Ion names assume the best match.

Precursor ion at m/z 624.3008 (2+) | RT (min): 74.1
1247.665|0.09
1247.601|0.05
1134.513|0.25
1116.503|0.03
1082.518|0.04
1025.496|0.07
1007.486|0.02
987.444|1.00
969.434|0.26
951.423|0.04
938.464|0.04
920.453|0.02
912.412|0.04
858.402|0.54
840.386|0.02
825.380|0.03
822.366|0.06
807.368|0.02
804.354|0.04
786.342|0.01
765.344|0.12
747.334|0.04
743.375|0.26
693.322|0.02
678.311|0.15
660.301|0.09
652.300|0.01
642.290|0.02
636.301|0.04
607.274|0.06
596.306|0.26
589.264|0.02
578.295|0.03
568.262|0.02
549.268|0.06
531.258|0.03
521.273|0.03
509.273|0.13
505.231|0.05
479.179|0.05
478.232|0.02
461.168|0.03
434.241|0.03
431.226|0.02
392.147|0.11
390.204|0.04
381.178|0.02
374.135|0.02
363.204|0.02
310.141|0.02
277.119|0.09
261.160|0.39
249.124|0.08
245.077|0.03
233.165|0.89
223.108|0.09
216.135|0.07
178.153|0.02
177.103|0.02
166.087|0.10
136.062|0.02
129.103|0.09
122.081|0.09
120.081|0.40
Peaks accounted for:
y1 +F 166.09
y2 +G 223.11
y3 +S 310.14
y4 +A 381.18
y5 +K 509.27
y6 +S 596.31
y7 +F 743.38
y8 +D 858.40
y9 +E 987.44
y10 +F 1134.51
b2 +LF 261.16
b3 +E 390.20
b4 +D 505.23
b5 +F 652.30
b8 +SKA 938.46
b9 +S 1025.50
b10 +G 1082.52
y6-H2O 578.30
y8-H2O 840.39
y9-H2O 969.43
y10-H2O 1116.50
b8-H2O 920.45
b9-H2O 1007.49
a2 233.17
precursor 1247.60
internal SK 216.14
internal ED 245.08
internal FE-CO 249.12
internal FE 277.12
internal FSK 363.20
internal FED-H2O 374.14
internal FED 392.15
internal FSKA 434.24
internal DFSK 478.23
internal EDFS 479.18
imm. F 120.08
Ranked matches:
1) LFEDFSKASGF [very high]
PTMs: none | Monoisotopic mass: 1246.5870 Da | Mass error: +0.0 ppm | Protein: Sigma intracellular receptor 2 (TMEM97, Q5BJF2) | Protein positions: 119-129 | Species: Homo sapiens | Neutral mass: 1246.587 Da

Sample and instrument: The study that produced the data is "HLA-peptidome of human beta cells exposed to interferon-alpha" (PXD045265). The sample derives from Homo sapiens. Sample conditions: strain: ECN90 beta-cell line; material: pancreatic beta cells; treatment: interferon-alpha; fraction: odd HPLC fractions pool. The peptides were not produced by a protease digestion step. Data acquired on Q Exactive HF.